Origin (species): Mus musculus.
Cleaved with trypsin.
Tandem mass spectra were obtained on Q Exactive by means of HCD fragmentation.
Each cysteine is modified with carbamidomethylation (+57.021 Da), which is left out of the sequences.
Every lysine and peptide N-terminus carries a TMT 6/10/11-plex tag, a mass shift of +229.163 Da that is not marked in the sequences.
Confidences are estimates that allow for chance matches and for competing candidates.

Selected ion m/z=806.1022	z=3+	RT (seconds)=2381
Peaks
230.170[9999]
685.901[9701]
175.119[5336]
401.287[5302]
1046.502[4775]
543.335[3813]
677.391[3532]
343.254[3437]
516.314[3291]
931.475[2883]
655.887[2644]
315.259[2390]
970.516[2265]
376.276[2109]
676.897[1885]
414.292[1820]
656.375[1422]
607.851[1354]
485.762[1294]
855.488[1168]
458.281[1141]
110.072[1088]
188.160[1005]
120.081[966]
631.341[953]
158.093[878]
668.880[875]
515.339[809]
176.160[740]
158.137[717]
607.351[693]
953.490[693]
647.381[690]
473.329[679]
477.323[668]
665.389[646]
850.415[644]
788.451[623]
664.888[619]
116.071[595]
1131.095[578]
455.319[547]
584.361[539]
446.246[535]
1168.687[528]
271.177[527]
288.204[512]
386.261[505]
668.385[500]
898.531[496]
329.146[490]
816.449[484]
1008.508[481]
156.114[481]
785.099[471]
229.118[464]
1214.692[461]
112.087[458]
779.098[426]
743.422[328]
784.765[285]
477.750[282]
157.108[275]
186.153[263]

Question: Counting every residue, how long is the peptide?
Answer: Residue count: 16.

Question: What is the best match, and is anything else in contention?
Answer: IAELCDDPKERDDILR, confident

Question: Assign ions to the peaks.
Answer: 112.087 (imm(R-NH3)); 157.108 (y(1)-H2O+); 158.093 (y(1)-NH3+); 175.119 (y(1)+); 229.118 (int(DI)); 230.170 (intact tag); 271.177 (y(2)-NH3+); 288.204 (y(2)+); 315.259 (a(1)+); 343.254 (b(1)+); 401.287 (y(3)+); 414.292 (b(2)+); 455.319 (int(PK)); 515.339 (a(3)+); 516.314 (y(4)+); 543.335 (b(3)+); 584.361 (int(PKE)); 631.341 (y(5)+); 676.897 (y(9)-H2O++); 677.391 (y(9)-NH3++); 685.901 (y(9)++); 743.422 (y(10)++); 788.451 (a(5)+); 816.449 (b(5)+); 855.488 (int(PKERD)); 931.475 (b(6)+); 970.516 (int(PKERDD)); 1008.508 (b(13)++); 1046.502 (b(7)+)